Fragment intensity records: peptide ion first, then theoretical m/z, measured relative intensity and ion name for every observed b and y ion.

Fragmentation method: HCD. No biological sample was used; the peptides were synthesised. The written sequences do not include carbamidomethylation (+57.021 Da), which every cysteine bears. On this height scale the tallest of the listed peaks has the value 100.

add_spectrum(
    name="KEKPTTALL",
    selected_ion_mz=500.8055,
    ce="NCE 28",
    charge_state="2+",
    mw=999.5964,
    m_z=[132.102, 242.150, 245.186, 258.145, 292.674, 316.223, 343.198, 378.716, 386.240, 435.258, 483.293, 518.318, 584.340, 615.371, 685.388, 743.466, 756.425, 869.509, 872.509],
    int=[35, 1, 57, 9, 1, 3, 3, 43, 23, 100, 6, 1, 8, 15, 11, 10, 81, 44, 16],
    ann=["y1", "b4^2", "y2", "b2", "b5^2", "y3", "b6^2", "b7^2", "b3", "b8^2", "b4", "y5", "b5", "y6", "b6", "y7", "b7", "b8", "y8"]
)

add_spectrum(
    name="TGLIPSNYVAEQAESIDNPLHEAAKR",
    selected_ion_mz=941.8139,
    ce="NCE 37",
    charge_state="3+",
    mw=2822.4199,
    m_z=[159.076, 175.119, 272.160, 303.214, 356.198, 374.251, 385.245, 412.741, 445.288, 461.267, 518.288, 574.331, 675.860, 711.390, 740.381, 775.900, 824.474, 839.929, 904.450, 921.526, 939.969, 989.503, 1035.569, 1071.035, 1128.056, 1150.596, 1171.572, 1220.099, 1263.680, 1350.712, 1479.755, 1550.792, 1678.851, 1807.893, 1878.930, 1977.999],
    int=[27, 19, 100, 4, 2, 6, 4, 1, 18, 4, 3, 18, 2, 20, 1, 3, 5, 2, 6, 32, 9, 4, 36, 2, 1, 17, 3, 8, 5, 14, 9, 11, 4, 4, 8, 1],
    ann=["b2", "y1", "b3", "y2", "y6^2", "y3", "b4", "y7^2", "y4", "y8^2", "y9^2", "y5", "y12^2", "y6", "y13^2", "y14^2", "y7", "y15^2", "y16^2", "y8", "y17^2", "y18^2", "y9", "y19^2", "y20^2", "y10", "y21^2", "y22^2", "y11", "y12", "y13", "y14", "y15", "y16", "y17", "y18"]
)

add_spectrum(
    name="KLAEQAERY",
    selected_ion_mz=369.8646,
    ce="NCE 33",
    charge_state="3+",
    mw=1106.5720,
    m_z=[182.081, 242.186, 313.223, 338.182, 442.266, 467.225, 538.262, 570.325, 666.321],
    int=[20, 13, 34, 62, 20, 100, 92, 6, 4],
    ann=["y1", "b2", "b3", "y2", "b4", "y3", "y4", "b5", "y5"]
)

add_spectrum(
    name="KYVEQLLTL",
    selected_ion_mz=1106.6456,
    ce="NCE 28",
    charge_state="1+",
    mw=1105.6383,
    m_z=[233.150, 292.166, 391.234, 520.277, 587.376, 648.335, 716.419, 761.419, 874.503, 975.551, 978.551],
    int=[1, 2, 7, 11, 3, 21, 6, 66, 100, 57, 2],
    ann=["y2", "b2", "b3", "b4", "y5", "b5", "y6", "b6", "b7", "b8", "y8"]
)